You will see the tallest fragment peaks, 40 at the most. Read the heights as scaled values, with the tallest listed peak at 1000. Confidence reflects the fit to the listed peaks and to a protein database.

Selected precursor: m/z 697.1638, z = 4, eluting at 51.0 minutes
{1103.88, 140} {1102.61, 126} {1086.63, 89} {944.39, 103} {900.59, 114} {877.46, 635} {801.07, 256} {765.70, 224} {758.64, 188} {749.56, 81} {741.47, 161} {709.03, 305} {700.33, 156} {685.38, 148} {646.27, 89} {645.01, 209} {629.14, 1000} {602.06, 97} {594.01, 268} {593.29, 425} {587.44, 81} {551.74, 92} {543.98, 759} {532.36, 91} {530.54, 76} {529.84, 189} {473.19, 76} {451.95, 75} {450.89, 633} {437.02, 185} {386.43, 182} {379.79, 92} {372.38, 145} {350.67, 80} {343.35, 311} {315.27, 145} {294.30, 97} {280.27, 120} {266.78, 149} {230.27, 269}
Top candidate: [TMT6plex]-K[TMT6plex]LAEWVAIQSVSAWPEK[TMT6plex]R
Conf.: very strong, 99%
Monoisotopic mass: 2784.6259 Da | Mass error: +0.1 ppm | Intensity explained: 73% | Bonds covered: 13 of 17 | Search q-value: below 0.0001 | Order taken from the database: S10-V11, S12-A13, P15-E16, K17-R18
Annotated peaks: 532.36 = y2, 266.78 = y2++, 758.64 = y4, 379.79 = y4++, 944.39 = y5, 1102.61 = y7, 551.74 = y7++, 645.01 = y9++, 709.03 = y10++, 765.70 = y11++, 801.07 = y12++, 587.44 = b1, 294.30 = b1++, 350.67 = b2++, 386.43 = b3++, 900.59 = b4, 450.89 = b4++, 1086.63 = b5, 543.98 = b5++, 593.29 = b6++, 629.14 = b7++, 685.38 = b8++, 749.56 = b9++, 741.47 = y4-NH3, 877.46 = b12-H2O++ or b12-NH3++

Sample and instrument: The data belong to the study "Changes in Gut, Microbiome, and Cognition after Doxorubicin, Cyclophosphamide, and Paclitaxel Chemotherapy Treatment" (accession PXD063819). This one is from Mus musculus. Protease for the digest: trypsin. The mass spectrometer was Orbitrap Eclipse. MS2 resolution: low (0.5 m/z tolerance).